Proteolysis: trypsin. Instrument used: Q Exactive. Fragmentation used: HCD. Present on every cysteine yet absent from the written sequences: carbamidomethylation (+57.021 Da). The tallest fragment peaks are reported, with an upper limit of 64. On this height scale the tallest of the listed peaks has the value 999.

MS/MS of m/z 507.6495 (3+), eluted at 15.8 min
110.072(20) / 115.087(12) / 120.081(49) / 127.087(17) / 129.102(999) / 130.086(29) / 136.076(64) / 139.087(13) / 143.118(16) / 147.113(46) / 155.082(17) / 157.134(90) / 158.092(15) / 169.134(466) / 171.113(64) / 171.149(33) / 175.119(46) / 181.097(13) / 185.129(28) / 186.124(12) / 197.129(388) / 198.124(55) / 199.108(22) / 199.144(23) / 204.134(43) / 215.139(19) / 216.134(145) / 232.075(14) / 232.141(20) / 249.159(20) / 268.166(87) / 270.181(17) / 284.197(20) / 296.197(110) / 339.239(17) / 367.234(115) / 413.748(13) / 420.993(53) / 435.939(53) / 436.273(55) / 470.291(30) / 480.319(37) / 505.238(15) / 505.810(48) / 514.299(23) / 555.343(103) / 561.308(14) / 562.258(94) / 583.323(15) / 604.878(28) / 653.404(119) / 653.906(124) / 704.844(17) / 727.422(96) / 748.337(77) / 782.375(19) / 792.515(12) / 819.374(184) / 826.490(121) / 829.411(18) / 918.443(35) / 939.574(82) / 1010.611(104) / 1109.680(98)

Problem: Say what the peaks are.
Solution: y1 at 147.113, y2 at 204.134, y5 at 514.299, y7 at 727.422, y8 at 826.490, y8++ at 413.748, y9 at 939.574, y9++ at 470.291, y10 at 1010.611, y10++ at 505.810, y11 at 1109.680, y11++ at 555.343, y12++ at 604.878, y13++ at 653.404, y13+++ at 435.939, b2 at 216.134, y1-H2O at 129.102, y1-NH3 at 130.086, y2-H2O at 186.124, b2-H2O at 198.124, b2-NH3 at 199.108, VVA internal at 270.181, VAI internal at 284.197, PVV internal at 296.197, PVVA internal at 367.234, PVVAI internal at 480.319, y13+++ 13C at 436.273, y13++ 13C at 653.906

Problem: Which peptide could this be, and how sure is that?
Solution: {"SKPVVAIVGRPNVGK": "secure"}